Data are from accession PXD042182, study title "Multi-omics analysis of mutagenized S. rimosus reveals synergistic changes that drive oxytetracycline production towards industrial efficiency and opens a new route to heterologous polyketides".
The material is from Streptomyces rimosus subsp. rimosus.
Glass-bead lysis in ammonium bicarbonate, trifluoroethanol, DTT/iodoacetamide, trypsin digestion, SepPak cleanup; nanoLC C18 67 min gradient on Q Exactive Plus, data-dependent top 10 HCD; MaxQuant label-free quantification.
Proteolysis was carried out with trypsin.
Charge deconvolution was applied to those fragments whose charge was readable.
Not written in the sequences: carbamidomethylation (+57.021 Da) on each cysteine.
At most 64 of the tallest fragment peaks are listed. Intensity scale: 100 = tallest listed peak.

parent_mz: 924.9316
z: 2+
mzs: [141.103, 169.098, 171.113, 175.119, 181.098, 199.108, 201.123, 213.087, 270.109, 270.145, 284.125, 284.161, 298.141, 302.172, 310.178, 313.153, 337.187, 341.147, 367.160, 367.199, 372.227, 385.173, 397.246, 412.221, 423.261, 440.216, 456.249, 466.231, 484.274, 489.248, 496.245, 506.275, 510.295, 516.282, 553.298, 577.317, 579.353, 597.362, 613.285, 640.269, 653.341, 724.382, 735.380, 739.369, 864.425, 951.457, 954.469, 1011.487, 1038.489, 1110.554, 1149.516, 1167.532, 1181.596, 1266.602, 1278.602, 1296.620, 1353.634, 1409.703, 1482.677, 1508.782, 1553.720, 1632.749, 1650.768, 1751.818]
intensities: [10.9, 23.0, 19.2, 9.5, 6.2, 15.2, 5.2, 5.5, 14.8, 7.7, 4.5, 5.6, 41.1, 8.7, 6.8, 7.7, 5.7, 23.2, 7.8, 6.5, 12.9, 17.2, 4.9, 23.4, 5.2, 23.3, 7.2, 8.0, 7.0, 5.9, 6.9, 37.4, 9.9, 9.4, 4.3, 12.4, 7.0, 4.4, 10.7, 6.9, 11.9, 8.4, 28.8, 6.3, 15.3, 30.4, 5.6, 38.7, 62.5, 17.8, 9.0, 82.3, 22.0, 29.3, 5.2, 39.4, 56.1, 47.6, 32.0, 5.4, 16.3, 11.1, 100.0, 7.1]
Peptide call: PTPAESVESSEGTAPSFR (prob. 99%)
PTMs: none; Formula: C78H121N21O31; Error: -2.8 ppm; Backbone bonds with an ion: 14 of 17; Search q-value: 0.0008; Protein: Flavin-dependent thymidylate synthase (thyX, A0ABY3YYY9); Location: 21-38; Species: Streptomyces rimosus; Neutral mass: 1847.849 Da; Residues whose order the peaks leave open: G12-T13, P15-F17
Labelled peaks: [(1650.768, "y16"), (1167.532, "y11"), (1038.489, "y10"), (1353.634, "y13"), (298.141, "int PAE"), (506.275, "y4"), (1482.677, "y14"), (951.457, "y9"), (1266.602, "y12"), (735.380, "y7"), (169.098, "int PA"), (171.113, "a2"), (385.173, "int PAES"), (1553.720, "y15"), (864.425, "y8"), (199.108, "b2"), (577.317, "y5"), (1632.749, "y16-18"), (141.103, "int PA-28"), (613.285, "int PAESVE"), (175.119, "y1"), (1149.516, "y11-18"), (270.145, "int TPA"), (1751.818, "y17"), (496.245, "b5"), (367.199, "b4"), (181.098, "b2-18"), (489.248, "y4-17")]